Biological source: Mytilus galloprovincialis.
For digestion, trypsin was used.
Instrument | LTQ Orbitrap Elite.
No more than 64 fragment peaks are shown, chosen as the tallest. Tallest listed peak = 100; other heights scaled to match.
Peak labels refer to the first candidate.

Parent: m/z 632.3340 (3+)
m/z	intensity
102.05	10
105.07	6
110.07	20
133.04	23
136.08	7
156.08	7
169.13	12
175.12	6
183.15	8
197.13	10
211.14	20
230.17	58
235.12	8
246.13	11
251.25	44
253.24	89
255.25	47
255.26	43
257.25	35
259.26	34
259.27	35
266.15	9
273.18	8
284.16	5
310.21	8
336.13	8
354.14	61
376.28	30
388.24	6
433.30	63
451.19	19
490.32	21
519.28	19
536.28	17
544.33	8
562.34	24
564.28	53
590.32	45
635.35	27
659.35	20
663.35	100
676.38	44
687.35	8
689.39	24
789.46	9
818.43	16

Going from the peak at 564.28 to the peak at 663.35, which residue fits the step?
Subtraction gives 99.07, which matches the residue mass of valine (V) (99.07).

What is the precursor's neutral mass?
Take the m/z, subtract 1.00728, multiply what remains by 3, and you get 1893.980 Da.

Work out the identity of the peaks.
663.35: b6+, 433.30: y2+, 354.14: b3+, 230.17: whole tag, 564.28: b5+, 676.38: y4+, 376.28: y1+, 635.35: a6+, 562.34: y3+, 133.04: immonium C(cam), 110.07: immonium H, 659.35: y4-NH3+, 451.19: b4+, 536.28: a5+, 102.05: immonium E, 266.15: internal-PVS-H2O, 789.46: y5+, 336.13: b3-H2O+, 310.21: internal-PLV, 544.33: y3-H2O+, 284.16: internal-PVS

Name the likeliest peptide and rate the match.
TDHPLVPVSC(cam)LNEGK(tmt) (confident, 99%)